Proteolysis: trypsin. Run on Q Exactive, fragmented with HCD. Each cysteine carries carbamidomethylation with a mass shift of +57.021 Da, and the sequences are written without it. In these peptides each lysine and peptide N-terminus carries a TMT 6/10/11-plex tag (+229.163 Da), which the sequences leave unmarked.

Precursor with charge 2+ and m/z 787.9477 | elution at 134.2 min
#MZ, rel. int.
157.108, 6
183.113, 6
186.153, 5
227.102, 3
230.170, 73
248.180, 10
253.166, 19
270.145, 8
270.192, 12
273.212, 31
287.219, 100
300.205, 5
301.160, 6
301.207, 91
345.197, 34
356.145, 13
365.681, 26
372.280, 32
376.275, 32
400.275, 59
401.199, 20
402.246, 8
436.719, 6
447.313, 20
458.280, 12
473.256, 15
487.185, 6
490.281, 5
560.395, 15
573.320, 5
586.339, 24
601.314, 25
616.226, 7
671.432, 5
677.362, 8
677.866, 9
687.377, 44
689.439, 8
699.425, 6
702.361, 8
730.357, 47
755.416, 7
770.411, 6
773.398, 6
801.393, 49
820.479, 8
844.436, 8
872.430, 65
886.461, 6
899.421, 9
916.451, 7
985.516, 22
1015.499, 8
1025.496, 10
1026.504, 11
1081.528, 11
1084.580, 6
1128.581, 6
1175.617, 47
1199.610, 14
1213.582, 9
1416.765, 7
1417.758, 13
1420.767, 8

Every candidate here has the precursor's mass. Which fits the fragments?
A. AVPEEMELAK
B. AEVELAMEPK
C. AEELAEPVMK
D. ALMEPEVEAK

(A)
b and y ions matched: 13 for A, 4 for B, 4 for C and 5 for D.

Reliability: 99%
Annotation:
- y1, 376.275
- y2, 447.313
- y3, 560.395
- y4, 689.439
- y5, 820.479
- y8, 1175.617
- b1, 301.207
- b2, 400.275
- b5, 755.416
- b6, 886.461
- b7, 1015.499
- b8, 1128.581
- b9, 1199.610
- y4-H2O, 671.432
- a1, 273.212
- a2, 372.280
- internal PEE, 356.145
- internal PEEM, 487.185
- internal PEEME, 616.226
- intact tag, 230.170